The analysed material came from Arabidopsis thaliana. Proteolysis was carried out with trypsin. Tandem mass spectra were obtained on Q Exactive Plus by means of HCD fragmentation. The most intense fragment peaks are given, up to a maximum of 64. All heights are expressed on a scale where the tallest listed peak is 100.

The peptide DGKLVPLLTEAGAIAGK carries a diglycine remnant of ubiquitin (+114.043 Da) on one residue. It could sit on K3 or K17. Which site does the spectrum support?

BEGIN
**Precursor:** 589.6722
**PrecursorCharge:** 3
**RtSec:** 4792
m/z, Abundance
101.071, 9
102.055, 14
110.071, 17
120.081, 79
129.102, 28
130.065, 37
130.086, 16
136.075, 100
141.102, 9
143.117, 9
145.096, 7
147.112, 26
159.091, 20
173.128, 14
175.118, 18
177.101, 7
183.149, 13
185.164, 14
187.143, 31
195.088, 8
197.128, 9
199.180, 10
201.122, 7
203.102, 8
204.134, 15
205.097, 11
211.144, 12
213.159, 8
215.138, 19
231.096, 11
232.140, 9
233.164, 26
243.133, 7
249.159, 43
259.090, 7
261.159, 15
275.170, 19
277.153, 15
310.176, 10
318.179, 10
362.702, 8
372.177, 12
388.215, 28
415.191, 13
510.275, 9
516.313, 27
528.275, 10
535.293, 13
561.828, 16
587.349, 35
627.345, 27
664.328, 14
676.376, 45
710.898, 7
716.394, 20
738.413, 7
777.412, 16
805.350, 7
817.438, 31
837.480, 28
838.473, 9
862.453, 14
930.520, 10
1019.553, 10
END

The ions y7 at 587.349, y9 at 817.438 and b7 at 837.480 fit K3 and not K17. Site = K3; peptide = DGK[GG]LVPLLTEAGAIAGK.

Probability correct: 99%
Annotation:
587.35 → y7
817.44 → y9
129.10 → y1-H2O
837.48 → b7
516.31 → y6
627.35 → b5
147.11 → y1
716.39 → y8
275.17 → y3
561.83 → y12-H2O++
130.09 → y1-NH3
204.13 → y2
102.06 → immonium E
415.19 → b3
930.52 → y10
528.28 → b4
362.70 → b6++
738.41 → b14-NH3++